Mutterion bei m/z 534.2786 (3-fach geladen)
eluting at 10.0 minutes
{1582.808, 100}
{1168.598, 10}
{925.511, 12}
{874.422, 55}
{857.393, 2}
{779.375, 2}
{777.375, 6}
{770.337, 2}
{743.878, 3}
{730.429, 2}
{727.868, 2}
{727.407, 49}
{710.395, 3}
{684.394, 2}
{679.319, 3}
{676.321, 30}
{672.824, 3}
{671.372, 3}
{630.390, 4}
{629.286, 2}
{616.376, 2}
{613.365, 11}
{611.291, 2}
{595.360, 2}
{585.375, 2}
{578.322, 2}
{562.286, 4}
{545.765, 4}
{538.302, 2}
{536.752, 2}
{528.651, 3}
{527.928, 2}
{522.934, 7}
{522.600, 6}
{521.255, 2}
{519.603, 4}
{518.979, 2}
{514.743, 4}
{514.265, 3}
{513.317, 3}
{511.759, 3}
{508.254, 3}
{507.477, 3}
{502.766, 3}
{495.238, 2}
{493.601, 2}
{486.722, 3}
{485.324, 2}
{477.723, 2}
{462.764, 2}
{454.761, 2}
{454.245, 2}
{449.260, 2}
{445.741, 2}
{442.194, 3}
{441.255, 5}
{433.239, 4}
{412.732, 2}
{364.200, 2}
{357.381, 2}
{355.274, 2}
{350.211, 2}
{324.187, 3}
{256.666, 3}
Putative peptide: RLLETNPTNESQAK 0.99
Mods: none
Elemental formula: C66H113N21O25
Theoretical neutral mass: 1599.8216 Da
Precursor mass error: -4.8 ppm
Share of listed intensity explained: 49%
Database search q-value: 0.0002
Order not fixed by the main ion series: R1-E4, S11-A13
Annotated peaks: b4^2+ at 256.666 | b7^2+ at 412.732 | y4 at 433.239 | int(ETNP) at 442.194 | b8-H2O^2+ at 454.245 | b9-NH3^2+ at 511.759 | y10-NH3^2+ at 536.752 | y5 at 562.286 | a5 at 585.375 | b5-H2O at 595.360 | b5 at 613.365 | y6 at 676.321 | b6-NH3 at 710.395 | b6 at 727.407 | b13^2+ at 727.868 | y7 at 777.375 | y8-NH3 at 857.393 | y8 at 874.422 | b8 at 925.511 | b10 at 1168.598

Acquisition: Taxon: Nicotiana benthamiana. Sample details: material: leaf; treatment: TurboID-EYFP-p14 (bait); extract: streptavidin enrichment of biotinylated proteins; dose: 200 µM biotin; time: 40 h post-infiltration plus 6 h biotin; method: timsTOF Pro 2, DDA. Digestion was done with trypsin.